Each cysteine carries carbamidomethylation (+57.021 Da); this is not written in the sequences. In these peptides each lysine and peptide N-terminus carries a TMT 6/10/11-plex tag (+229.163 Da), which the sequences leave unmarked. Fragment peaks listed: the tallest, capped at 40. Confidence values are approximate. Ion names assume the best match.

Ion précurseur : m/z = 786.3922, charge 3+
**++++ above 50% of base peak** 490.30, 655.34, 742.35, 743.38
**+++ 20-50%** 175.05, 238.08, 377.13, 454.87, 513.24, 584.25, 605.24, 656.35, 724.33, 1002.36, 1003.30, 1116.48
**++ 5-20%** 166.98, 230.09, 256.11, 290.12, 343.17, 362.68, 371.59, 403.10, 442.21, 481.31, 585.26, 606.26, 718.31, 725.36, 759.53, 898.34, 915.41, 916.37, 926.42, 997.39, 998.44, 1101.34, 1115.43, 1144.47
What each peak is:
  175.05 y1
  290.12 y2
  377.13 y3
  490.30 y4
  605.24 y5
  718.31 y6
  403.10 y7(2+)
  343.17 b1
  442.21 b2
  513.24 b3
  584.25 b4
  655.34 b5
  742.35 b6
  926.42 b8
  997.39 b9
  1144.47 b10
  915.41 y8-H2O
  1002.36 y9-H3PO4
  1115.43 y10-H3PO4
  724.33 b6-H2O
  759.53 y14-H3PO4(2+) or y13(2+)
  585.26 b4 isotope
  656.35 b5 isotope
  725.36 b6-H2O isotope
  743.38 b6 isotope
First choice: LVAAASPSAM[Oxidation]LS[Phospho]QSLDLSDR [low]; else LVAAASPSAM[Oxidation]LSQS[Phospho]LDLSDR [low]
Protein: Unconventional myosin-IXb (MYO9B, Q13459); Residues: 1318-1337; Taxon: Homo sapiens

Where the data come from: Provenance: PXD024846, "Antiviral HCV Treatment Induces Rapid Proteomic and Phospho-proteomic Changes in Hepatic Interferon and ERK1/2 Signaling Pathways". This sample is of Homo sapiens origin. Acquisition was done on Orbitrap Fusion. Fragment m/z values are accurate only to about 0.5.